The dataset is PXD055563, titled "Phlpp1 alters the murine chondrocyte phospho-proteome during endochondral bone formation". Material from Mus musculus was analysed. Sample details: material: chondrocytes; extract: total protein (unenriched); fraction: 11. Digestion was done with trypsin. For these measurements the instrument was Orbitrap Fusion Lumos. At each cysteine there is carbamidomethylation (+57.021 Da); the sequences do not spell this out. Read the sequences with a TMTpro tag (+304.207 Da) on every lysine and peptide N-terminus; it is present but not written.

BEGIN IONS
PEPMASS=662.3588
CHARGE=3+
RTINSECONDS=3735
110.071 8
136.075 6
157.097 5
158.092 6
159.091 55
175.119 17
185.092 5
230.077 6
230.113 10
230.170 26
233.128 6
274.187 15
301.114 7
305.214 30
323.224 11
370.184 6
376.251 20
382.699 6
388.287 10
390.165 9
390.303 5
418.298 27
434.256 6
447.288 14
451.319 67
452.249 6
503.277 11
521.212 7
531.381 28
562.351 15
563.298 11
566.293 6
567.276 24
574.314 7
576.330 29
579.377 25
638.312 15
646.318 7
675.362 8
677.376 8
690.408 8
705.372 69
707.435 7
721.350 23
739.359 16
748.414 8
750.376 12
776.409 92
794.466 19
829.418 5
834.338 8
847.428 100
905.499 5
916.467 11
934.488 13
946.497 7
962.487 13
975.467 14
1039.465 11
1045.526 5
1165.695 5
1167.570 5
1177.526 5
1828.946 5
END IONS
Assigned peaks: y1 +K 451.319; y2 +Q 579.377; y3 +Q 707.435; y4 +S 794.466; b1 +A 376.251; b2 +A 447.288; b3 +E 576.330; b4 +E 705.372; b5 +A 776.409; b6 +W 962.487; y2-17 562.351; y3-17 690.408; y5-17 905.499; b7-18 1045.526; a4 677.376; a5 748.414; a6 934.488; internal TQ 230.113; Imm-W 159.091; cleaved tag 305.214
Interpretation: AAEEAWTQSQQK
Confidence: 0.99
Runners-up: n/a
Mods: only the fixed ones | Elemental formula: C74[13C]14H139N19[15N]4O28 | Explained intensity: 48% | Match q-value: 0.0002 | Protein match: DnaJ homolog subfamily C member 1 (Dnajc1, Q61712) | Location: 490-501 | Neutral mass: 1984.055 Da